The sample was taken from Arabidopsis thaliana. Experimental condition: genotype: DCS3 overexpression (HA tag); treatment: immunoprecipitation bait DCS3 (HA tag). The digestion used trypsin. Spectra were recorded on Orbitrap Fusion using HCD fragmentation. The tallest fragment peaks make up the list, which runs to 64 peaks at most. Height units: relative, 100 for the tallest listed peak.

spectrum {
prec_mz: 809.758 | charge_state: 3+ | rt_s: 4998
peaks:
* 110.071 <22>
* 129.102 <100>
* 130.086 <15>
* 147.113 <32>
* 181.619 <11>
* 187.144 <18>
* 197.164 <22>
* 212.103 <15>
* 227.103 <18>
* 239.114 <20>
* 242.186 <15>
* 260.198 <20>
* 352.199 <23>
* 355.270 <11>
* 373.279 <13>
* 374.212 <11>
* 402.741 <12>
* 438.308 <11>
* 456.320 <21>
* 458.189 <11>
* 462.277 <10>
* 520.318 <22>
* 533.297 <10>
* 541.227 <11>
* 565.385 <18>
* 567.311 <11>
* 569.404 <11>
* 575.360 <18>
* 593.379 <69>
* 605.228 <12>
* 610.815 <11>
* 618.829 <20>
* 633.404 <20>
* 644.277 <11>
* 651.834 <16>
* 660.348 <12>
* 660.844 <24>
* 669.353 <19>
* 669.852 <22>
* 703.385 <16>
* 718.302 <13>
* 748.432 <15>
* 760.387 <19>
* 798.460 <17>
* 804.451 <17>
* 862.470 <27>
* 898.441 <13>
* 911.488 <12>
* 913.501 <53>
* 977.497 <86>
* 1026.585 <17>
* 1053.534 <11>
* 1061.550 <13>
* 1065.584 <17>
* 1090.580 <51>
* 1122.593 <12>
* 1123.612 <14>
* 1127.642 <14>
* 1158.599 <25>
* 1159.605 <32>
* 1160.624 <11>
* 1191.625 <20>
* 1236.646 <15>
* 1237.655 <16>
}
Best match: KIITHPNFNGNTLDNDIM(ox)LIK 99%
PTMs: oxidation on M18; Elemental formula: C107H175N29O33S; Matched intensity: 74%; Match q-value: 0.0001; Species: Sus scrofa; Neutral mass: 2426.252 Da; Peptide ends: one end was not made by the enzyme
Fragment annotation: [(129.102, "y1-H2O"), (977.497, "y8"), (593.379, "b5"), (913.501, "y8-CH4SO"), (1090.580, "y9"), (147.113, "y1"), (862.470, "y7"), (660.844, "b12-NH3(2+)"), (352.199, "int(ITH)"), (520.318, "y4"), (110.071, "imm. H"), (669.852, "b12(2+) 13C"), (456.320, "b4"), (239.114, "int(TH)"), (1191.625, "y10"), (260.198, "y2"), (633.404, "y5"), (618.829, "b11(2+)"), (669.353, "b12(2+)"), (565.385, "a5"), (187.144, "y3(2+)"), (575.360, "b5-H2O"), (1026.585, "y9-CH4SO"), (1065.584, "b9"), (1237.655, "b11 13C"), (130.086, "y1-NH3"), (212.103, "int(PN)"), (242.186, "b2"), (1236.646, "b11"), (748.432, "y6"), (373.279, "y3"), (1122.593, "b10"), (660.348, "b12-H2O(2+)"), (402.741, "b7(2+)"), (458.189, "int(LDND)"), (355.270, "b3"), (374.212, "int(IM(ox)L)"), (438.308, "b4-H2O"), (569.404, "y5-CH4SO"), (644.277, "int(PNFNGN)"), (533.297, "b9(2+)")]